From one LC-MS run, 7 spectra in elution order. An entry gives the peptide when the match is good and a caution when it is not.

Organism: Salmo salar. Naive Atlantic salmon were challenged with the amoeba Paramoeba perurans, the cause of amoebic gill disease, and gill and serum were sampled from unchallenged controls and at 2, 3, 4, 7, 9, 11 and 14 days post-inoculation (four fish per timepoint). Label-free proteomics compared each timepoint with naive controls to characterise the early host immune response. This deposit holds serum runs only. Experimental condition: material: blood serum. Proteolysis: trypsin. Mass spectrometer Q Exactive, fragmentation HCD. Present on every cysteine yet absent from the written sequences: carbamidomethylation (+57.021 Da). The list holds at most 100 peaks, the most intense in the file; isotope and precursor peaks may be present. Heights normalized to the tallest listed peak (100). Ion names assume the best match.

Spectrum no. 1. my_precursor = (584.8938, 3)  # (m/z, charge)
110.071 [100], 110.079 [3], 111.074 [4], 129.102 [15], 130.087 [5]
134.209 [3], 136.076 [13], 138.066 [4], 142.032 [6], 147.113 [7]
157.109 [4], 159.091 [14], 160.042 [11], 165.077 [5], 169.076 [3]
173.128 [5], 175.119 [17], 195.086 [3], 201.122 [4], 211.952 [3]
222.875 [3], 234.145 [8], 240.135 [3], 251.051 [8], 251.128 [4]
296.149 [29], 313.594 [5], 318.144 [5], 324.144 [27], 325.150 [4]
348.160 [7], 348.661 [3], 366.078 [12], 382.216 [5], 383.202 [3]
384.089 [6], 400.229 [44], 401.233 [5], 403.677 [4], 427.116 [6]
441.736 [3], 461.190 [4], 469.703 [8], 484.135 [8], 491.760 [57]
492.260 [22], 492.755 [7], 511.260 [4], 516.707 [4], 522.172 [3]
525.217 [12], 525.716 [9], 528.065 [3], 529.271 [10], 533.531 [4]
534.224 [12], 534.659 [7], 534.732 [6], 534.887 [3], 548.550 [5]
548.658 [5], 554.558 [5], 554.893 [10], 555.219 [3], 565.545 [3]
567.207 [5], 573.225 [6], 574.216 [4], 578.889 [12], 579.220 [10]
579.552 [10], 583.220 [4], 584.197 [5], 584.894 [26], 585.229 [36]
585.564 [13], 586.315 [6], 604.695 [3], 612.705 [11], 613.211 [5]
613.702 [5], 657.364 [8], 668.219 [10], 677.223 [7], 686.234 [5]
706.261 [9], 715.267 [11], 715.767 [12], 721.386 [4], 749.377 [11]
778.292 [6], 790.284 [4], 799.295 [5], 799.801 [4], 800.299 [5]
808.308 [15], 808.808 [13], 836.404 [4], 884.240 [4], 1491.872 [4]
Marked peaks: 175.119 (y1) | 400.229 (y4) | 529.271 (y5) | 657.364 (y6) | 534.224 (y9 2+) | 715.267 (y12 2+) | 808.308 (y13 2+) | 324.144 (b2) | 686.234 (b5) | 427.116 (b6 2+) | 484.135 (b7 2+) | 548.658 (b8 2+) | 612.705 (b9 2+) | 677.223 (b10 2+) | 157.109 (y1-H2O) | 382.216 (y4-H2O) | 383.202 (y4-NH3) | 511.260 (y5-H2O) | 525.217 (y9-H2O 2+) | 583.220 (y10-NH3 2+) | 706.261 (y12-H2O 2+) | 799.295 (y13-H2O 2+) | 668.219 (b5-H2O) | 296.149 (a2) | 578.889 (prec-H2O 3+) | 584.894 (prec 3+) | 110.071 (Imm-H) | 159.091 (Imm-W) | 111.074 (Imm-H 13C) | 325.150 (b2 13C) | 401.233 (y4 13C) | 525.716 (y9-H2O 2+ 13C) | 579.220 (prec-H2O 3+ 13C) | 579.552 (prec-H2O 3+ 13C2) | 585.229 (prec 3+ 13C) | 585.564 (prec 3+ 13C2) | 613.211 (b9 2+ 13C) | 715.767 (y12 2+ 13C) | 799.801 (y13-H2O 2+ 13C) | 800.299 (y13-H2O 2+ 13C2) | 808.808 (y13 2+ 13C)
Proposed sequence: HWSCDENEKEPGAR with a calcium ion in place of two protons (+37.947 Da) (unlocalised) (90%)
Taxon: Salmo salar

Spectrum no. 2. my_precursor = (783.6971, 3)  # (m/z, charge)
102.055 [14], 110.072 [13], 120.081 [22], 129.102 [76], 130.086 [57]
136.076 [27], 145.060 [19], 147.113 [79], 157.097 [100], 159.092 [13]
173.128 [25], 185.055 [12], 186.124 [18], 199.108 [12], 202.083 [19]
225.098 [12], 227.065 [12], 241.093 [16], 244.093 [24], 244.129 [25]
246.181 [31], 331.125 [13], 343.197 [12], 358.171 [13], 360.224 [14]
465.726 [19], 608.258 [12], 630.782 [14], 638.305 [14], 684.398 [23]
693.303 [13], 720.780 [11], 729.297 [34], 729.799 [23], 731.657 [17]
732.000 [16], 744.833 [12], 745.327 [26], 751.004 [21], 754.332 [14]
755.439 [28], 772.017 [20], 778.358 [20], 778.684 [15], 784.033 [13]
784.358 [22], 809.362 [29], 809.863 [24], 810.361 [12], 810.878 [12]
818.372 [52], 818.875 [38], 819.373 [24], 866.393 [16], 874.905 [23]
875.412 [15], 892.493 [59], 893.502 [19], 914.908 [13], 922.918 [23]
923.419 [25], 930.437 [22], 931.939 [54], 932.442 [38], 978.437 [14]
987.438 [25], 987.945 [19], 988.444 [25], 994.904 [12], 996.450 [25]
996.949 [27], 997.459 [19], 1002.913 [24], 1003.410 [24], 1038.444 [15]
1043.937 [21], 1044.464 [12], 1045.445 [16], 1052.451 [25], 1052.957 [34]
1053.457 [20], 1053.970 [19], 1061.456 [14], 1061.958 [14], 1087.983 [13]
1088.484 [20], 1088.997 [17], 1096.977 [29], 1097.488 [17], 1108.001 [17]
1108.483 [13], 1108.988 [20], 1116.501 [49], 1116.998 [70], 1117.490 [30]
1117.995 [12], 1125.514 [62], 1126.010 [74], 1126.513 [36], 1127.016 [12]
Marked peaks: 147.113 (y1) | 246.181 (y2) | 360.224 (y3) | 684.398 (y7) | 755.439 (y8) | 892.493 (y9) | 630.782 (y12 2+) | 744.833 (y14 2+) | 818.372 (y15 2+) | 874.905 (y16 2+) | 931.939 (y17 2+) | 996.450 (y18 2+) | 1096.977 (y20 2+) | 1125.514 (y21 2+) | 157.097 (b2) | 244.129 (b3) | 358.171 (b4) | 1052.451 (b20 2+) | 130.086 (y1-NH3) | 343.197 (y3-NH3) | 809.362 (y15-H2O 2+) | 866.393 (y16-NH3 2+) | 922.918 (y17-H2O 2+) | 987.438 (y18-H2O 2+) | 1044.464 (y19-H2O 2+) | 1087.983 (y20-H2O 2+) | 1088.484 (y20-NH3 2+) | 1116.501 (y21-H2O 2+) | 1043.937 (b20-NH3 2+) | 129.102 (a2) | 145.060 (int. GS) | 202.083 (int. SN) | 244.093 (int. NE) | 331.125 (int. SNE) | 102.055 (Imm-E) | 110.072 (Imm-H) | 120.081 (Imm-F) | 809.863 (y15-H2O 2+ 13C) | 810.361 (y15-H2O 2+ 13C2) | 818.875 (y15 2+ 13C) | 819.373 (y15 2+ 13C2) | 875.412 (y16 2+ 13C) | 893.502 (y9 13C) | 923.419 (y17-H2O 2+ 13C) | 932.442 (y17 2+ 13C) | 987.945 (y18-H2O 2+ 13C) | 988.444 (y18-H2O 2+ 13C2) | 996.949 (y18 2+ 13C) | 997.459 (y18 2+ 13C2) | 1052.957 (b20 2+ 13C) | 1053.457 (b20 2+ 13C2) | 1097.488 (y20 2+ 13C) | 1116.998 (y21-H2O 2+ 13C) | 1117.490 (y21-H2O 2+ 13C2) | 1117.995 (y21-H2O 2+ 13C3) | 1126.010 (y21 2+ 13C) | 1126.513 (y21 2+ 13C2) | 1127.016 (y21 2+ 13C3)
Proposed sequence: VGSNENIFVESQDHAGGPLNVK plus a calcium ion in place of two protons (+37.947 Da), site not determined (90%)

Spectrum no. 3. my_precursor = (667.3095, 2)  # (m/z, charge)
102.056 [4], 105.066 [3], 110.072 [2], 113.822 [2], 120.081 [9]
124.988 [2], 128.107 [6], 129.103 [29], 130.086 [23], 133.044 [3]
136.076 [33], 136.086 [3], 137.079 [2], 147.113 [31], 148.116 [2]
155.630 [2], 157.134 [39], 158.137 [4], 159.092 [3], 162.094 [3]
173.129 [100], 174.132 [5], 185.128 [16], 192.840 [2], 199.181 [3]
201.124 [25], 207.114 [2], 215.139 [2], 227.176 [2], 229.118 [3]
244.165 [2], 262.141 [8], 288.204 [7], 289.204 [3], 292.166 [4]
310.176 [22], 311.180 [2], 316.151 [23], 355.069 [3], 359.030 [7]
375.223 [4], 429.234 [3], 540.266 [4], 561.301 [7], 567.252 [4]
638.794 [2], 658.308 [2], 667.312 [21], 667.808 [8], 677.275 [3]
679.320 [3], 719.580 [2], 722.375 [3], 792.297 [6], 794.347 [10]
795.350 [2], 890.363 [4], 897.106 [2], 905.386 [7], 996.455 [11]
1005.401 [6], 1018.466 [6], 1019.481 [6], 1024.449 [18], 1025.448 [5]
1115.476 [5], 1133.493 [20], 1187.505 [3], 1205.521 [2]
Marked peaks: 147.113 (y1) | 310.176 (y2) | 540.266 (y4) | 677.275 (y5) | 792.297 (y6) | 905.386 (y7) | 1018.466 (y8) | 1133.493 (y9) | 567.252 (y9 2+) | 201.124 (b2) | 316.151 (b3) | 429.234 (b4) | 794.347 (b7) | 1024.449 (b9) | 1187.505 (b10) | 129.103 (y1-H2O) | 130.086 (y1-NH3) | 292.166 (y2-H2O) | 173.129 (a2) | 996.455 (a9) | 658.308 (prec-H2O 2+) | 667.312 (prec 2+) | 199.181 (int. LL-CO) | 227.176 (int. LL) | 229.118 (int. ID) | 102.056 (Imm-E) | 136.076 (Imm-Y) | 137.079 (Imm-Y 13C) | 148.116 (y1 13C) | 174.132 (a2 13C) | 311.180 (y2 13C) | 667.808 (prec 2+ 13C) | 795.350 (b7 13C) | 1025.448 (b9 13C)
Proposed sequence: SIDLLDDTEYK + a sodium ion in place of a proton (+21.982 Da) (site open) (90%)

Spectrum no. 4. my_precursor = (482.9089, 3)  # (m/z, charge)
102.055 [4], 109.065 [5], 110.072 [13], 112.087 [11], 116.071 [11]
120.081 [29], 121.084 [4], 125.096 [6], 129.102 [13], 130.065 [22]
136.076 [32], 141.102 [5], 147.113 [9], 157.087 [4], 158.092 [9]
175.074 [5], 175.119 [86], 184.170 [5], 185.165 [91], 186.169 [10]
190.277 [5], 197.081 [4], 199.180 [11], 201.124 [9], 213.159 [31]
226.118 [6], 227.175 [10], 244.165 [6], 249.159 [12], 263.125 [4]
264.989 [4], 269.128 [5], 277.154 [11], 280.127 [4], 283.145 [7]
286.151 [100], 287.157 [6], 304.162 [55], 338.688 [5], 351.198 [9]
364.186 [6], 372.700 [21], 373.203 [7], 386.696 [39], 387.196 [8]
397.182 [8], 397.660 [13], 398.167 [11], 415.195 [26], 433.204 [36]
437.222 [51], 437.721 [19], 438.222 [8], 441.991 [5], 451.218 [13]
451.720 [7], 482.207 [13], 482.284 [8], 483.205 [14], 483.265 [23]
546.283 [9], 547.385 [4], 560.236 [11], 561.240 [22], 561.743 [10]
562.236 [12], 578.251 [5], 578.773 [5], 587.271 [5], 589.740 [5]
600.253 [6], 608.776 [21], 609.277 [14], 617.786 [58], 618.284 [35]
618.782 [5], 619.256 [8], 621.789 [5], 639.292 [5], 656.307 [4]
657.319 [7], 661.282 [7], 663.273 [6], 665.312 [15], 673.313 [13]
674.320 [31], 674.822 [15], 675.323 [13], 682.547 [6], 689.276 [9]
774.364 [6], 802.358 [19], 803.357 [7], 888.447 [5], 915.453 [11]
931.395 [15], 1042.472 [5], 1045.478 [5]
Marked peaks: 175.119 (y1) | 304.162 (y2) | 433.204 (y3) | 546.283 (y4) | 561.240 (y8 2+) | 617.786 (y9 2+) | 674.320 (y10 2+) | 213.159 (b2) | 158.092 (y1-NH3) | 286.151 (y2-H2O) | 415.195 (y3-H2O) | 397.182 (y6-H2O 2+) | 397.660 (y6-NH3 2+) | 608.776 (y9-H2O 2+) | 665.312 (y10-H2O 2+) | 185.165 (a2) | 199.180 (int. LL-CO) | 227.175 (int. LL) | 249.159 (int. LY-CO) | 277.154 (int. LY) | 102.055 (Imm-E) | 112.087 (Imm-R-NH3) | 120.081 (Imm-F) | 136.076 (Imm-Y) | 121.084 (Imm-F 13C) | 186.169 (a2 13C) | 287.157 (y2-H2O 13C) | 561.743 (y8 2+ 13C) | 609.277 (y9-H2O 2+ 13C) | 618.284 (y9 2+ 13C) | 618.782 (y9 2+ 13C2) | 674.822 (y10 2+ 13C) | 675.323 (y10 2+ 13C2)
Proposed sequence: VLLYFNEIEER, carrying a sodium ion in place of a proton (+21.982 Da) at an undetermined site (90%)
Taxon: Salmo salar

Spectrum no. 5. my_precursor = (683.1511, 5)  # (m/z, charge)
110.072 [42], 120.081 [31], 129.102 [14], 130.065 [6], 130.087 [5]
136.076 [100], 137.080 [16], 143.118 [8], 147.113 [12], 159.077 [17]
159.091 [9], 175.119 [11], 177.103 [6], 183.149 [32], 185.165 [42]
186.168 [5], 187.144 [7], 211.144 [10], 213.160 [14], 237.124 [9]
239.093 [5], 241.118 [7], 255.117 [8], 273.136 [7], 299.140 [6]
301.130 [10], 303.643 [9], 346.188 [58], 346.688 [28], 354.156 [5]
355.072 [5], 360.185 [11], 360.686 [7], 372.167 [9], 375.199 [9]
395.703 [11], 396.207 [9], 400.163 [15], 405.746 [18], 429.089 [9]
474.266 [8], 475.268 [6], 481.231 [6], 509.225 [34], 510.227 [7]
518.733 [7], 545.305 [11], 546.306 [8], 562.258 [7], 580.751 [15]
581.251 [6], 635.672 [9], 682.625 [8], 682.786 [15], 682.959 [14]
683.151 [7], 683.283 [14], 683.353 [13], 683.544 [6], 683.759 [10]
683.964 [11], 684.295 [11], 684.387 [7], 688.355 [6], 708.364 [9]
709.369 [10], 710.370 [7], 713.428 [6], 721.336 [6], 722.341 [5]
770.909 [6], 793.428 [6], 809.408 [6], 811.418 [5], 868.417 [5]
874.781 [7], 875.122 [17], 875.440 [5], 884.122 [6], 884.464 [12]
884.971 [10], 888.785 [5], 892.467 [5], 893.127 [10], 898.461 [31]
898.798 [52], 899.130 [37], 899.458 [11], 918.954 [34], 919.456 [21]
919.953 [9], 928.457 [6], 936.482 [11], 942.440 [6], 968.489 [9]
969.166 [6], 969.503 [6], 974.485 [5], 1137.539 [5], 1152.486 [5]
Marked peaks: no assignments
Proposed sequence: no peptide assigned

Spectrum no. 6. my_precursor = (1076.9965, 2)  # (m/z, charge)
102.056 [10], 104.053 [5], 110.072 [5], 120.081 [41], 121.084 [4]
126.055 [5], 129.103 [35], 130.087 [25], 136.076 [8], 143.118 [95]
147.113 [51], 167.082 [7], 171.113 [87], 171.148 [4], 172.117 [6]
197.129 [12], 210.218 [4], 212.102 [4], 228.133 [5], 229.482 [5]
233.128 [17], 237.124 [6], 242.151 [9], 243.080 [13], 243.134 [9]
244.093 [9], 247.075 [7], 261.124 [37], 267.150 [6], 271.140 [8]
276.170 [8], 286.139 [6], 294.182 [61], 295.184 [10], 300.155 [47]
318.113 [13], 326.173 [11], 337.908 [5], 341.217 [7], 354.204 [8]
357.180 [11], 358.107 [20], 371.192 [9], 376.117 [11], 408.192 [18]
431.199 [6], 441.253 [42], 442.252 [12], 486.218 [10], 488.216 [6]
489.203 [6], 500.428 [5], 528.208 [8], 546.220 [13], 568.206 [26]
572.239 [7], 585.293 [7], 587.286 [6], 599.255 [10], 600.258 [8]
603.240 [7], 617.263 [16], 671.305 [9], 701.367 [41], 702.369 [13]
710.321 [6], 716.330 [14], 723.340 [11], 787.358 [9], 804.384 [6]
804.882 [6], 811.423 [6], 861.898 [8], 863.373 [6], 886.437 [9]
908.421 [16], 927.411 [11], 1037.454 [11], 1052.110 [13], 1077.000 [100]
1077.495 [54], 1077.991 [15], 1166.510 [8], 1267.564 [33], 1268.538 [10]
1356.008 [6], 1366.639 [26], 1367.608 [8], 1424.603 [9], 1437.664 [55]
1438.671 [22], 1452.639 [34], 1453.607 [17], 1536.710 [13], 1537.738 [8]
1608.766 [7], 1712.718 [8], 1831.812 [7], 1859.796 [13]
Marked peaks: 147.113 (y1) | 294.182 (y2) | 441.253 (y3) | 701.367 (y5) | 1037.454 (y8) | 1166.510 (y9) | 1366.639 (y11) | 1437.664 (y12) | 1536.710 (y13) | 804.384 (y14 2+) | 861.898 (y15 2+) | 927.411 (y16 2+) | 171.113 (b2) | 300.155 (b3) | 431.199 (b4) | 546.220 (b5) | 617.263 (b6) | 716.330 (b7) | 787.358 (b8) | 886.437 (b9) | 1267.564 (b12) | 1452.639 (b14) | 1712.718 (b16) | 1859.796 (b17) | 129.103 (y1-H2O) | 130.087 (y1-NH3) | 276.170 (y2-H2O) | 587.286 (y4-NH3) | 710.321 (y12-H2O 2+) | 528.208 (b5-H2O) | 599.255 (b6-H2O) | 143.118 (a2) | 1831.812 (a17) | 1077.000 (prec 2+) | 233.128 (int. PY-CO) | 242.151 (int. AVA) | 243.134 (int. LE) | 247.075 (int. MD) | 261.124 (int. PY) | 286.139 (int. DAV) | 318.113 (int. MDA) | 341.217 (int. AVAV) | 357.180 (int. DAVA) | 358.107 (int. EMD-H2O) | 376.117 (int. EMD) | 408.192 (int. PYF) | 489.203 (int. LEMD) | 102.056 (Imm-E) | 104.053 (Imm-M) | 120.081 (Imm-F) | 136.076 (Imm-Y) | 121.084 (Imm-F 13C) | 172.117 (b2 13C) | 295.184 (y2 13C) | 442.252 (y3 13C) | 600.258 (b6-H2O 13C) | 702.369 (y5 13C) | 804.882 (y14 2+ 13C) | 1077.495 (prec 2+ 13C) | 1077.991 (prec 2+ 13C2) | 1438.671 (y12 13C)
Proposed sequence: GLEMDAVAVTEEGQPYFFK + a sodium ion in place of a proton (+21.982 Da) (site open) (90%)
Taxon: Salmo salar

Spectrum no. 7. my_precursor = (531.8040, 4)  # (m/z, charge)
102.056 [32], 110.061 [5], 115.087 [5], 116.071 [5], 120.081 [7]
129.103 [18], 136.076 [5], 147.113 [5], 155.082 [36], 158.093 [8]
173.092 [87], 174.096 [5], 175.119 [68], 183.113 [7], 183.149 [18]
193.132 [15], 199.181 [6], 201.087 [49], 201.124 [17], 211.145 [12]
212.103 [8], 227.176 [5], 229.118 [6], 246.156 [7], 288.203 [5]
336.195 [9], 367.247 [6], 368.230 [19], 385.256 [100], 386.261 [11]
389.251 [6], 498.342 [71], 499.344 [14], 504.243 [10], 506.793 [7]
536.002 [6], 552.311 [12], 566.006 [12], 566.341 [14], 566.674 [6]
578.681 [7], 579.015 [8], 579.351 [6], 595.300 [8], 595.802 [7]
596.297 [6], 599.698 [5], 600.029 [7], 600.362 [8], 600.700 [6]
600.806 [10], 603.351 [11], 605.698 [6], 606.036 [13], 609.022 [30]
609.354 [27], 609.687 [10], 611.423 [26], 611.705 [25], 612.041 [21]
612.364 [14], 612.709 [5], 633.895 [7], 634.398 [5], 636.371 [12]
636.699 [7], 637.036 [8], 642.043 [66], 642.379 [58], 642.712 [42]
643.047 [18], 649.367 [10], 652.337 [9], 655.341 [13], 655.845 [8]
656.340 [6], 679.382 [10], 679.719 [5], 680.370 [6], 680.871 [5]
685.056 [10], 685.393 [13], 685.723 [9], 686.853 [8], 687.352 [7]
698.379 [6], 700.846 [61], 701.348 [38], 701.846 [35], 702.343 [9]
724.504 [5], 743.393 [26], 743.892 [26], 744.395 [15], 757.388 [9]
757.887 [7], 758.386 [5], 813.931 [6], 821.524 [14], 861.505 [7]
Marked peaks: no assignments
Proposed sequence: not identified